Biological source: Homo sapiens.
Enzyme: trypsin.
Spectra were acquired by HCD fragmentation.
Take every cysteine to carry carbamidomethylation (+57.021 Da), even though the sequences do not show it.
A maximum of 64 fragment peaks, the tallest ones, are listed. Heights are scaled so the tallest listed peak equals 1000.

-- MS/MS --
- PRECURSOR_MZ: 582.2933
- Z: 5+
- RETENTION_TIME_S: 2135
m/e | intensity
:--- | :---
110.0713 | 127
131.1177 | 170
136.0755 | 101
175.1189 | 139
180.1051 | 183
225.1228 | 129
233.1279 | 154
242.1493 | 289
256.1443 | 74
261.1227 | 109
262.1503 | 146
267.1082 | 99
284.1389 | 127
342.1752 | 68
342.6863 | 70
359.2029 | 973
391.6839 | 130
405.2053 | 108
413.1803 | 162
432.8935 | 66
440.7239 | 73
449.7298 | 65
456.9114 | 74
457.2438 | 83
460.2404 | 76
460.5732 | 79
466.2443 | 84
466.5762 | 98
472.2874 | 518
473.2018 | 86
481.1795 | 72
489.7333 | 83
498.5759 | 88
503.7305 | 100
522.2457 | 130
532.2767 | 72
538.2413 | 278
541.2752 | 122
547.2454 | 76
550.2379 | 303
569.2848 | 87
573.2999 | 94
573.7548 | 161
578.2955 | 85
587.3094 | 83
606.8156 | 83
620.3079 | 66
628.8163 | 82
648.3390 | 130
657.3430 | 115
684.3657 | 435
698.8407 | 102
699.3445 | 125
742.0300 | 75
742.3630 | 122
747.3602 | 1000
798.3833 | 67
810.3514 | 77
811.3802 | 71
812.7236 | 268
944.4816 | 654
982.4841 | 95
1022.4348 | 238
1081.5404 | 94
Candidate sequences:
1. LQEENRKVTNTTPWEHPYPDLPSR | 0.99
Mods: none; Chemical formula: C128H195N37O41; Error: -0.3 ppm; Neutral mass: 2906.430 Da; Residues whose order the peaks leave open: L1-Q2, E3-N10, W14-E15, P17-Y18
Peaks accounted for: 110.0713 is H immonium | 136.0755 is Y immonium | 175.1189 is y1 | 180.1051 is y3^2 | 225.1228 is b2-17 | 233.1279 is PY-28 internal | 242.1493 is b2 | 256.1443 is PW-28 internal | 261.1227 is PY internal | 262.1503 is y2 | 267.1082 is EH internal | 284.1389 is PW internal | 342.1752 is y3-17 | 342.6863 is y6^2 | 359.2029 is y3 | 413.1803 is PWE internal | 472.2874 is y4 | 473.2018 is PYPD internal | 498.5759 is y12^3 | 541.2752 is y9^2 | 550.2379 is PWEH internal | 587.3094 is y5 | 606.8156 is b10^2 | 648.3390 is b11-18^2 | 657.3430 is b11^2 | 684.3657 is y6 | 698.8407 is y11^2 | 699.3445 is y11^2+i | 742.0300 is b18^3 | 742.3630 is b18^3+i | 747.3602 is y12^2 | 810.3514 is PWEHPY internal | 812.7236 is b20^3 | 944.4816 is y8 | 982.4841 is b16^2 | 1081.5404 is y9